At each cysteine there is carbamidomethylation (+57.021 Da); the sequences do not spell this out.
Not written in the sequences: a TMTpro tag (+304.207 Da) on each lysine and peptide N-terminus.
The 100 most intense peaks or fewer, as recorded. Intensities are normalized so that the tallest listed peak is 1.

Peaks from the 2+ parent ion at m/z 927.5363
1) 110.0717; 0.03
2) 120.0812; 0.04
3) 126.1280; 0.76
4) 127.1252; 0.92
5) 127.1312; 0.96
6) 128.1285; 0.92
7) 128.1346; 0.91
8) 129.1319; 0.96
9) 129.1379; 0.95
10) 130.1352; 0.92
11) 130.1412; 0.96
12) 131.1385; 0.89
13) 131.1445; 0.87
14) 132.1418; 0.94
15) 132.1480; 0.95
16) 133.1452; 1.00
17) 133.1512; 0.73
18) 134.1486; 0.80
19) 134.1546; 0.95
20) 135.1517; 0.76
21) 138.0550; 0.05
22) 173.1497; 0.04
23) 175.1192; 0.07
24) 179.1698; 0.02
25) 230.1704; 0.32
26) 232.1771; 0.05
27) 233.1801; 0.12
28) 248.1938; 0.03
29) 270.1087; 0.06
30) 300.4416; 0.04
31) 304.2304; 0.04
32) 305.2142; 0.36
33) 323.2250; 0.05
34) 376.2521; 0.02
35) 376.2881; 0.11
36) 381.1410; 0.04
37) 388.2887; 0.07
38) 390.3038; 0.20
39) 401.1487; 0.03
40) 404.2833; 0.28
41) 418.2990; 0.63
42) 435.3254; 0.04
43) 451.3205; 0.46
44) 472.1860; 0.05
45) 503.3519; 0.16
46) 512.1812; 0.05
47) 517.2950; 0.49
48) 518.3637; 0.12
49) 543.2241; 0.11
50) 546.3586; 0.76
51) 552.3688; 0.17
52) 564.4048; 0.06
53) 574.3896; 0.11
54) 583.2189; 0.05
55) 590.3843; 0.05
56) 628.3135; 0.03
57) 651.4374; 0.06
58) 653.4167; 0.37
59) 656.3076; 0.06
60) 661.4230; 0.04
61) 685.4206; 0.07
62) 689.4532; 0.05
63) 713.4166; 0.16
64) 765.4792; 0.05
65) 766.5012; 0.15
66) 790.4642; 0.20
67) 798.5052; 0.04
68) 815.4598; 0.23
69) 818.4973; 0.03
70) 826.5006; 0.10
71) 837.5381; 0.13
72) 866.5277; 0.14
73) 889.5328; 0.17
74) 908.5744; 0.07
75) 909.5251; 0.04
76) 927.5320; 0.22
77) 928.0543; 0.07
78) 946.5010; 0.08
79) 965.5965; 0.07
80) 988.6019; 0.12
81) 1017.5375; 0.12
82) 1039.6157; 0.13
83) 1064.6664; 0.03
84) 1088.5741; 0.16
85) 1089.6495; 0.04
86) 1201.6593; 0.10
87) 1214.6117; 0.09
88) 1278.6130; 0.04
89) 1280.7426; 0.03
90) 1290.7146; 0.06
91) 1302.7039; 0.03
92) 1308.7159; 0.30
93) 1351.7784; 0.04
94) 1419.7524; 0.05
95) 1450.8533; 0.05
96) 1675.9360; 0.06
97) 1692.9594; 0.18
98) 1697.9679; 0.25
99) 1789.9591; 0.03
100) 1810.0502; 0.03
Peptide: LQPGDMAAITTK (confidence 0.99)
PTMs: only the fixed ones
Formula: C69[13C]14H142N16[15N]4O24S
Calculated mass: 1853.0578 Da
Matched intensity: 81%
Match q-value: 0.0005
Species: Homo sapiens
Neutral mass: 1853.058 Da
Fragment matches:
mz,ion
451.3205,y1
552.3688,y2
653.4167,y3
766.5012,y4
837.5381,y5
908.5744,y6
1039.6157,y7
1308.7159,y10
418.2990,b1
546.3586,b2
815.4598,b5
946.5010,b6
1017.5375,b7
1088.5741,b8
1201.6593,b9
1302.7039,b10
1290.7146,y10-H2O
1419.7524,y11-NH3
390.3038,a1
518.3637,a2
927.5320,precursor 2+
270.1087,internal PGD
401.1487,internal PGDM
472.1860,internal PGDMA
543.2241,internal PGDMAA
305.2142,whole tag
126.1280,reporter
127.1252,reporter
127.1312,reporter
128.1285,reporter
128.1346,reporter
129.1319,reporter
129.1379,reporter
130.1352,reporter
130.1412,reporter
131.1385,reporter
131.1445,reporter
132.1418,reporter
132.1480,reporter
133.1452,reporter
133.1512,reporter
134.1486,reporter
134.1546,reporter
135.1517,reporter

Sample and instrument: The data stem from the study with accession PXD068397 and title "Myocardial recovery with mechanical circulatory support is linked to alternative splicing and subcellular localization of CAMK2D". Sample species: Homo sapiens. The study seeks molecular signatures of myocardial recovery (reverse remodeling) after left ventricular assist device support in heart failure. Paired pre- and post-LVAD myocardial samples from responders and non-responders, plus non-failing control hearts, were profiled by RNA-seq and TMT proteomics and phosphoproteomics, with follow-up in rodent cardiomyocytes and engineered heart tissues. The digestion used trypsin. The instrument was Q Exactive HF-X. The peak lists were processed by MaxQuant, which moves fragments of known charge to their 1+ m/z.